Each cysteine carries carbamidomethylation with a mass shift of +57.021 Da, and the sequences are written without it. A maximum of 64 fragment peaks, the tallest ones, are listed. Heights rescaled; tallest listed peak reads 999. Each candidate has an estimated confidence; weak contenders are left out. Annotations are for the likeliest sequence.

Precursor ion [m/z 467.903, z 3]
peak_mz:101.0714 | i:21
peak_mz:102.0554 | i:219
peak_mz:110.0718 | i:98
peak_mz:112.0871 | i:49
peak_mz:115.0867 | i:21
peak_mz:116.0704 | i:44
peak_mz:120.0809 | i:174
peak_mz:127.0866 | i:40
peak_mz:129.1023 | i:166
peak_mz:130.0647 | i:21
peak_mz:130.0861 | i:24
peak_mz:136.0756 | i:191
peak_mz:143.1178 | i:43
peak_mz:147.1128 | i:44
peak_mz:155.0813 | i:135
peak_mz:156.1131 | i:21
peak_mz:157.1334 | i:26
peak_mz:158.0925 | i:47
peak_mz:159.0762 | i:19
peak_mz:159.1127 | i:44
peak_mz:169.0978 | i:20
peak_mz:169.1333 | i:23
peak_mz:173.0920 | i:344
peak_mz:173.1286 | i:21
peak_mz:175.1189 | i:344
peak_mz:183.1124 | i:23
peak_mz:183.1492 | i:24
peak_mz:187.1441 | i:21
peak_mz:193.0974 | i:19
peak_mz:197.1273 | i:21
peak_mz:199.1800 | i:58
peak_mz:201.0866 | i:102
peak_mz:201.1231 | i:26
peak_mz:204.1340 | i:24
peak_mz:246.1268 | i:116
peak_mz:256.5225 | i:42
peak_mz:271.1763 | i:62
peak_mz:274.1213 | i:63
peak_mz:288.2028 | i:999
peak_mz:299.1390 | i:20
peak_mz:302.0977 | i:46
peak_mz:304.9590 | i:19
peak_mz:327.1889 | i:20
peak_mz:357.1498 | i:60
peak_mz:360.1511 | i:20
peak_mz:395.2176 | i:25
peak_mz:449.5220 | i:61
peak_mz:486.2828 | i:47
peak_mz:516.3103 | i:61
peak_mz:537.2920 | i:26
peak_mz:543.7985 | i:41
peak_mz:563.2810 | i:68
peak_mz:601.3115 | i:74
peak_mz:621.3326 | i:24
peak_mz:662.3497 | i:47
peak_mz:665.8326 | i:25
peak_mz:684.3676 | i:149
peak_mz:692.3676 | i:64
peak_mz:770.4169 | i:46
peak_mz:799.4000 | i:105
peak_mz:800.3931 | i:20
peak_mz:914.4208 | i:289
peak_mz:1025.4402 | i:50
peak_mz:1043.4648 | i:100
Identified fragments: 102.0554 is imm. E; 112.0871 is imm. R-17; 158.0925 is y1-17; 173.0920 is a2; 175.1189 is y1; 201.0866 is b2; 271.1763 is y2-17; 288.2028 is y2; 302.0977 is int DDA; 486.2828 is y8^2; 516.3103 is y4; 543.7985 is y9^2; 601.3115 is y10^2; 665.8326 is y11^2; 770.4169 is y6-17
Peptide: AEDDAIRDLDIR
Confidence in the match: 99%
Other candidates: none
Theoretical neutral mass: 1400.6896 Da; Matched intensity: 47%; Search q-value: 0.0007; Observed mass: 1400.687 Da

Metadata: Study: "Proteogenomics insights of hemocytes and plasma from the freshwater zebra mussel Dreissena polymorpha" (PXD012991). Source species: Dreissena polymorpha. The peptides come from proteins digested with trypsin. Analysis was carried out on Q Exactive.